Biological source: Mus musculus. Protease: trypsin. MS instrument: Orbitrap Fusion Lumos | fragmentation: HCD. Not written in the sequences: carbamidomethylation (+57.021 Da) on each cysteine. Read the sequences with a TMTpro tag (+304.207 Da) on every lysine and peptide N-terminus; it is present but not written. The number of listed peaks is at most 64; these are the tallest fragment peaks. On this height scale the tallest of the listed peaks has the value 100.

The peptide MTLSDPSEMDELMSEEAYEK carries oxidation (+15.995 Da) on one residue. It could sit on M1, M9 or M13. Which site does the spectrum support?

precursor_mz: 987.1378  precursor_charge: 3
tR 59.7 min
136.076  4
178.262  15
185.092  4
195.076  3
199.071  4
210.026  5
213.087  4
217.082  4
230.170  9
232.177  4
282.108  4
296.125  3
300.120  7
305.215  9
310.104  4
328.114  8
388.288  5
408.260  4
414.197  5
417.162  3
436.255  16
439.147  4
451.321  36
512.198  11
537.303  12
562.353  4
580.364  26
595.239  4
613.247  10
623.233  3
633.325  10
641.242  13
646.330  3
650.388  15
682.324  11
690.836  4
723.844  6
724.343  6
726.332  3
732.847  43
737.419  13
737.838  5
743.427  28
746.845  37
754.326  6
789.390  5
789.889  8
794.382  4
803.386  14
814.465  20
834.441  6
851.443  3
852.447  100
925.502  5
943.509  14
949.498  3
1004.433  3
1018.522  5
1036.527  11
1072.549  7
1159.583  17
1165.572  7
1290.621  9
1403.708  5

The position is M9, as in MTLSDPSEM[Oxidation]DELMSEEAYEK. Putting the modification on M9 matches y8+ at 1290.621 and y9+ at 1403.708; putting it on M13 does not. b1+ at 436.255, b3+ at 650.388 and b5+ at 852.447: consistent with M9, not with M1.

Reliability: 0.90
Explained peaks:
852.45 b5+
451.32 y1+
743.43 y3+
580.36 y2+
814.47 y4+
1159.58 y7+
436.26 b1+
650.39 b3+
943.51 y5+
737.42 b4+
537.30 b2+
1036.53 b7+
1290.62 y8+
305.22 intact tag
1165.57 b8+
300.12 int(SDP)
1072.55 y6+
834.44 b5-H2O+
1018.52 b7-H2O+
925.50 y5-H2O+
1403.71 y9+
282.11 int(SDP-H2O)
199.07 int(SE-H2O)
562.35 y2-H2O+
217.08 int(SE)
136.08 immonium Y
408.26 a1+
213.09 int(DP)
185.09 int(PS)
949.50 b6+
417.16 int(SEEA)